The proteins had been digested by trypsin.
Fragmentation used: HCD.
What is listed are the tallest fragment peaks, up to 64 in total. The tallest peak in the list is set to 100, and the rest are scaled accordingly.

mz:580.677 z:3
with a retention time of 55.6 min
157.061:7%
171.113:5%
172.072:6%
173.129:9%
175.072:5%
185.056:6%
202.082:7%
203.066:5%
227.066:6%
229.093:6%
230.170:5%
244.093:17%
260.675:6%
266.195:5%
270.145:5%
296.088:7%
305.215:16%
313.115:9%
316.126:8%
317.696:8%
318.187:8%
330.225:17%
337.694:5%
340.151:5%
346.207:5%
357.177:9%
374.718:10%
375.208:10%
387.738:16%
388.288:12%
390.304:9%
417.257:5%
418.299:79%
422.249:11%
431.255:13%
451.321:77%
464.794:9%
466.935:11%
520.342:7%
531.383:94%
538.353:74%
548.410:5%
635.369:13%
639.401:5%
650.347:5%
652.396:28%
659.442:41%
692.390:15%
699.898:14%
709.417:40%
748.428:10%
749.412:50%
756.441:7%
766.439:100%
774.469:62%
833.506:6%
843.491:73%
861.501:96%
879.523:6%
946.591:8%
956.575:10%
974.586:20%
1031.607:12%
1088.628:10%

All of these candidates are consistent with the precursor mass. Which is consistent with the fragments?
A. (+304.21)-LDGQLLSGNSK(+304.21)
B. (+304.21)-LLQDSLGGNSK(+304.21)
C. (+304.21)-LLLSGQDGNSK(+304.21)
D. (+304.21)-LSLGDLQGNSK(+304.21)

The answer is (+304.21)-LLQDSLGGNSK(+304.21), option B.

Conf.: confident
Ion assignments: internal-LG at 171.11 | internal-GN at 172.07 | internal-DS-CO at 175.07 | internal-DS-H2O at 185.06 | internal-NS at 202.08 | internal-DS at 203.07 | internal-GGN at 229.09 | internal-QD at 244.09 | y2-H2O 2+ at 260.68 | cleaved tag at 305.22 | internal-GGNS at 316.13 | y3-H2O 2+ at 317.70 | y3-NH3 2+ at 318.19 | y4-H2O 2+ at 346.21 | internal-LQD at 357.18 | y5-H2O 2+ at 374.72 | y5-NH3 2+ at 375.21 | a1 at 390.30 | b1 at 418.30 | y1 at 451.32 | y2-H2O at 520.34 | b2 at 531.38 | y2 at 538.35 | y3-NH3 at 635.37 | y3 at 652.40 | b3 at 659.44 | y4-NH3 at 692.39 | y4 at 709.42 | y5-H2O at 748.43 | y5-NH3 at 749.41 | y5 at 766.44 | b4 at 774.47 | a5 at 833.51 | b5-H2O at 843.49 | b5 at 861.50 | y6 at 879.52 | a6 at 946.59 | b6-H2O at 956.58 | b6 at 974.59 | b7 at 1031.61 | b8 at 1088.63